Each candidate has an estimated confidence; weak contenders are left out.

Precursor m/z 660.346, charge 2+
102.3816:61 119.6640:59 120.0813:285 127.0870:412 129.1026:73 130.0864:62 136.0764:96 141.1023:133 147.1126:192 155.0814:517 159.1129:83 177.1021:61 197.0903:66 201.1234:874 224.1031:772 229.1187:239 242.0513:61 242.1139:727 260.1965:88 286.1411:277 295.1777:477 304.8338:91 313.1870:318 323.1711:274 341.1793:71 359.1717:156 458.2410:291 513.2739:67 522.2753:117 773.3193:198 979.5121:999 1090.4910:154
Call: GPSVPFNVMMLK 99%
Calculated monoisotopic mass: 1318.6778 Da
Matched intensity: 64%
Bond coverage: 6 of 11
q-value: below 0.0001
From protein: DNA translocase SftA (sftA, C0SP86)
Location: 460-471
Taxon: Bacillus subtilis
Measured neutral mass: 1318.677 Da
Stretches of unproven order: G1-P2, P5-V8
Assignments: Imm-F = 120.0813, a2 = 127.0870, y1-H2O = 129.1026, y1-NH3 = 130.0864, y1 = 147.1126, b2 = 155.0814, b3-H2O = 224.1031, b3 = 242.1139, y2 = 260.1965, a4 = 313.1870, b4-H2O = 323.1711, b4 = 341.1793, internal-PFN = 359.1717, internal-VPFN = 458.2410, y4 = 522.2753, y8 = 979.5121

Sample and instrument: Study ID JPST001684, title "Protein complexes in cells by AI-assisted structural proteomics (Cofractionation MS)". organism=Bacillus subtilis subsp. subtilis str. 168. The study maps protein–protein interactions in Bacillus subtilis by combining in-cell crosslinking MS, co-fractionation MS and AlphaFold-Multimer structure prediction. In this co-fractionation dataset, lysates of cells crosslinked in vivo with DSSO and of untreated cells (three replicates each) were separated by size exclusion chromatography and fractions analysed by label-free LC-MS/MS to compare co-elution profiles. Conditions of this sample: strain: 168. The digesting enzyme was trypsin. The spectra were recorded on Q Exactive.